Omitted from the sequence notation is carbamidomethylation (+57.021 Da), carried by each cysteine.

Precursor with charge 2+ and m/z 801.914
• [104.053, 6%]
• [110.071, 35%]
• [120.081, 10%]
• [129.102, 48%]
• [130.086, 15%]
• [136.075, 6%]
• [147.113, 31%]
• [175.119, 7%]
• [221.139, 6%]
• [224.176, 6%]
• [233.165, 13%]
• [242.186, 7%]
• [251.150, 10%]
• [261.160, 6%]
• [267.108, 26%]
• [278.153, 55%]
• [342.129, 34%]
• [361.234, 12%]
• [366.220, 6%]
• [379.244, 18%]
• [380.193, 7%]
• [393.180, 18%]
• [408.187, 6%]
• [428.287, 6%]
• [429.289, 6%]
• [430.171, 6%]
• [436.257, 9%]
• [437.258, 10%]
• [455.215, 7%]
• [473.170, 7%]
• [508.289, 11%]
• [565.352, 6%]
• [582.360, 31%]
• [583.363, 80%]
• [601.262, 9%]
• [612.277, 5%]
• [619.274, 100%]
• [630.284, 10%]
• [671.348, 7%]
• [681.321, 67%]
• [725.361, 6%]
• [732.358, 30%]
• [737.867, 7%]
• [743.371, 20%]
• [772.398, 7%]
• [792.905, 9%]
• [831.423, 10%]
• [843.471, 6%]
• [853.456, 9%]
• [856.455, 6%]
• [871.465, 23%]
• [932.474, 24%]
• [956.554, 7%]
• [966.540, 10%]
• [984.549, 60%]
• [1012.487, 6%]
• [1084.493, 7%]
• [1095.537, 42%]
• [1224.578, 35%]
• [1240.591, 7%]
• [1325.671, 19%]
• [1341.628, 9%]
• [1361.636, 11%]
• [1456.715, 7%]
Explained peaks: 104.053 [M immonium]; 110.071 [H immonium]; 129.102 [y1-H2O]; 130.086 [y1-NH3]; 136.075 [Y immonium]; 147.113 [y1]; 224.176 [b2-H2O]; 242.186 [b2]; 251.150 [int LH]; 267.108 [int HE]; 278.153 [y2]; 342.129 [int PED]; 361.234 [b3-H2O]; 379.244 [b3]; 380.193 [int LHE]; 393.180 [y3]; 430.171 [int HEY]; 455.215 [int LPED]; 473.170 [int PEDM]; 508.289 [b4]; 601.262 [y5-H2O]; 619.274 [y5]; 671.348 [b5]; 681.321 [y11 2+]; 732.358 [y6]; 737.867 [y12 2+]; 772.398 [b6]; 792.905 [prec-H2O 2+]; 831.423 [y7]; 843.471 [a7]; 853.456 [b7-H2O]; 871.465 [b7]; 932.474 [y8]; 956.554 [a8]; 966.540 [b8-H2O]; 984.549 [b8]; 1095.537 [y9]; 1224.578 [y10]; 1325.671 [b11]; 1361.636 [y11]; 1456.715 [b12]
Interpretation: KLHEYTVLPEDMK
How sure: high, 99%
PTMs: none; Chemical formula: C72H115N17O22S; Intensity explained: 76%; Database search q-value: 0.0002

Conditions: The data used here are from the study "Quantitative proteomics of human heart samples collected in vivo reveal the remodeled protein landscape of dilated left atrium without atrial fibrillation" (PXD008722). The sample was prepared from Homo sapiens. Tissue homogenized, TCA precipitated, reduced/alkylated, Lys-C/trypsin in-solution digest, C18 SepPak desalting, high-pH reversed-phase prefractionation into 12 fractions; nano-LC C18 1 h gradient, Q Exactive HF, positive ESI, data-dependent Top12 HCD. Experimental condition: material: right atrium biopsy; clinical group: mitral valve regurgitation; fraction: 9. Protein cleavage by trypsin. Note that fragmentation was by HCD.